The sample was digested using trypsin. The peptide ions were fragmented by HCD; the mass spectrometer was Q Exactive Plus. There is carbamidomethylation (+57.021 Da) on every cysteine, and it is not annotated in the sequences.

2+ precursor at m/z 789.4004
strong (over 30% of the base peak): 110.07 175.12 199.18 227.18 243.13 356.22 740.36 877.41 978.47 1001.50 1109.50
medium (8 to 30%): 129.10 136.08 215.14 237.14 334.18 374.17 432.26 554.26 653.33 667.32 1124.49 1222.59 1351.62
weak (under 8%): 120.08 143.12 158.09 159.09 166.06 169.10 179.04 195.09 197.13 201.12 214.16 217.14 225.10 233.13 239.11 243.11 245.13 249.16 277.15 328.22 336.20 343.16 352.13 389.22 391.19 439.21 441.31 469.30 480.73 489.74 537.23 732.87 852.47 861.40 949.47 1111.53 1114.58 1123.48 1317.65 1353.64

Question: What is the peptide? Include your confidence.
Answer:
1. LLELMTHSVYSER 0.99

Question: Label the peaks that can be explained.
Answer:
110.07	imm H
136.08	imm Y
158.09	y1-NH3
175.12	y1
199.18	a2
215.14	LE-CO internal
217.14	LM-CO internal
225.10	HS internal
227.18	b2
239.11	TH internal
243.13	LE internal
245.13	LM internal
328.22	a3
356.22	b3
374.17	ELM internal
391.19	y3
439.21	y7^2+
441.31	a4
469.30	b4
480.73	y8-H2O^2+
489.74	y8^2+
537.23	y4-NH3
554.26	y4
653.33	y5
667.32	y11-H2O^2+
732.87	y12^2+
740.36	y6
877.41	y7
978.47	y8
1109.50	y9
1222.59	y10

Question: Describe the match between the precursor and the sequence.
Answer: The theoretical value, m/z 789.4032, yields a relative error of -3.6 ppm.

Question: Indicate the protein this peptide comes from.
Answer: Chaperone protein HtpG (htpG, A0A9W6LR24, Methylocystis echinoides), residues 24 to 36; number of other genes with the same peptide: 1.

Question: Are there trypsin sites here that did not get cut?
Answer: None were missed.

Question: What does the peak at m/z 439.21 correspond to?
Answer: Ion y7^2+ is the peak at m/z 439.21: the last 7 residues (HSVYSER), charge 2+.